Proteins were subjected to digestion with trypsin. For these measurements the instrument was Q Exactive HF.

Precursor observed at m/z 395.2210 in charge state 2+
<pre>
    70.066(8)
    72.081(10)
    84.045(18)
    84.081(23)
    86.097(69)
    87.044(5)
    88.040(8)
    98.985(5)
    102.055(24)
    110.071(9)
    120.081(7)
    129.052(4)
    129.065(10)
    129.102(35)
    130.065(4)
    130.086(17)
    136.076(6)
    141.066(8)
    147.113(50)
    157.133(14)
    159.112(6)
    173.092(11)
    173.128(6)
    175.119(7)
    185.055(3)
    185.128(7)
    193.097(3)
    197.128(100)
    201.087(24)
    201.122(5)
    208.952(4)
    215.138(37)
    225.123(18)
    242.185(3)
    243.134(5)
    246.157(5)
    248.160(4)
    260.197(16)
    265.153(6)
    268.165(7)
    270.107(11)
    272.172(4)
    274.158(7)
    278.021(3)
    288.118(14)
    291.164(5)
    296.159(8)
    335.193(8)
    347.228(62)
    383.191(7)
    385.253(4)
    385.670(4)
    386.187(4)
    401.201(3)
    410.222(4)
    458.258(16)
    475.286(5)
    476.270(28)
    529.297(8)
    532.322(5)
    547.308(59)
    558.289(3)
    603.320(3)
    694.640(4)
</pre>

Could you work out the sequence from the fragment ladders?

For the precursor at m/z 395.2210 in charge state 2+, the neutral mass is 788.427 Da.

y fragments, read from the C-terminus, starting with one water and one proton (19.018):
y1 147.113: +128.095 = K
y2 260.197: +113.084 = L/I
y3 347.228: +87.031 = S
y4 476.270: +129.042 = E
y5 547.308: +71.038 = A
Delta mass, final y ion to intact peptide (MH+): 242.13 = a gap consistent with E + L/I, or K + N

So far the sequence reads {242.13}AESLK, with masses in place of the unread parts. Leu and Ile weigh the same, so both are written L.

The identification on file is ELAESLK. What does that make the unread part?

Gap 242.13 -> EL (242.127)
The whole peptide comes to 788.428 Da, against 788.427 measured.

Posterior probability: 99%
Marked peaks:
- imm. E-H2O, 84.045
- imm. K-NH3, 84.081
- imm. L/I, 86.097
- a1, 102.055
- y1-H2O, 129.102
- y1-NH3, 130.086
- y1, 147.113
- int(LA-CO), 157.133
- int(AE-CO), 173.092
- int(SL-CO), 173.128
- int(LA), 185.128
- int(AE), 201.087
- int(SL), 201.122
- a2, 215.138
- b2-H2O, 225.123
- y2-H2O, 242.185
- b2, 243.134
- y2, 260.197
- y5-H2O^2, 265.153
- int(AES-H2O), 270.107
- y5^2, 274.158
- int(AES), 288.118
- b3-H2O, 296.159
- y3, 347.228
- int(LAES), 401.201
- y4-H2O, 458.258
- y4, 476.270
- y5-H2O, 529.297
- y5, 547.308